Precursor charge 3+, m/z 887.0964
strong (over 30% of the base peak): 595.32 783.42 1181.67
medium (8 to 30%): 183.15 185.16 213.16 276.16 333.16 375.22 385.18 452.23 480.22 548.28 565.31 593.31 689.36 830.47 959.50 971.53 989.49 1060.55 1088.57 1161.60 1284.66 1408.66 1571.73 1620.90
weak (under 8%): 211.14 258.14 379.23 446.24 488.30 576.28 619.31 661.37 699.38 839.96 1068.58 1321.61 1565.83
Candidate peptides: {"VIGYDALEQVYSC[Carbamidomethyl]TTEDNILVEK": "near certain, 99%"}
Chemical formula: C116H183N27O42S
Matched intensity: 31%
Bond coverage: 13 of 22
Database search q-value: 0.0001
Identified fragments:
a2 185.16
b2 213.16
y2-H2O 258.14
y2 276.16
y3 375.22
y4 488.30
b6 619.31
y7 830.47
y8 959.50
b9 989.49
y9 1060.55
b10 1088.57
y10 1161.60
y11 1321.61
y12 1408.66
y13 1571.73

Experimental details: The sample was taken from Nezara viridula. Sample conditions: material: salivary glands; sex and stage: mature female; extract: soluble protein extract, trypsin digest. Proteolysis was carried out with trypsin. Data acquired on Q Exactive Plus.